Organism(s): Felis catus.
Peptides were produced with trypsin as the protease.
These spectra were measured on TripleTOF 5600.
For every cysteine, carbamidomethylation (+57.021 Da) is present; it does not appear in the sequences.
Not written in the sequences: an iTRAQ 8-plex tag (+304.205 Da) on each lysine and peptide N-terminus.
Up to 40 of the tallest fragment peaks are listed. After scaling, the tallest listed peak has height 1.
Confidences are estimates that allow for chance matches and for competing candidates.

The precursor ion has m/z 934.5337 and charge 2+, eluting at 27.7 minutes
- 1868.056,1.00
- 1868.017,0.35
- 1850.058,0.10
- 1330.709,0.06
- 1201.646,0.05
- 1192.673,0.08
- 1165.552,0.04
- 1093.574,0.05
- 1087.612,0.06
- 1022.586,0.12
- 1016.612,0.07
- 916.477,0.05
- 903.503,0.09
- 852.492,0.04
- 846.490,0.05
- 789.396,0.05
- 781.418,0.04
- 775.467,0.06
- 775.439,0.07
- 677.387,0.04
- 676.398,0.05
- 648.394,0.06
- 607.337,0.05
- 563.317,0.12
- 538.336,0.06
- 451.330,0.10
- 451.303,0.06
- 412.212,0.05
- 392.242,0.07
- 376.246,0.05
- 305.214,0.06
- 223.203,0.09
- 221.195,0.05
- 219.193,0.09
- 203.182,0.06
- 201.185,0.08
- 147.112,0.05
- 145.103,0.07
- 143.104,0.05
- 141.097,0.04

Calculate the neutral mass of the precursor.
In daltons, 1867.053, from (m/z − 1.00728) × 2.

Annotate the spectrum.
1022.586 = y7 | 1192.673 = y9 | 392.242 = b1 | 563.317 = b3 | 676.398 = b4 | 775.467 = b5 | 846.490 = b6 | 903.503 = b7 | 1016.612 = b8 | 1330.709 = b11 | 648.394 = a4 | 305.214 = whole tag

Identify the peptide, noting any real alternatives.
- SGNIVAGIANESK | 99%

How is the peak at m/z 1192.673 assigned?
The ion observed at m/z 1192.673 is y9. It represents the last 9 residues (VAGIANESK), charge 1+.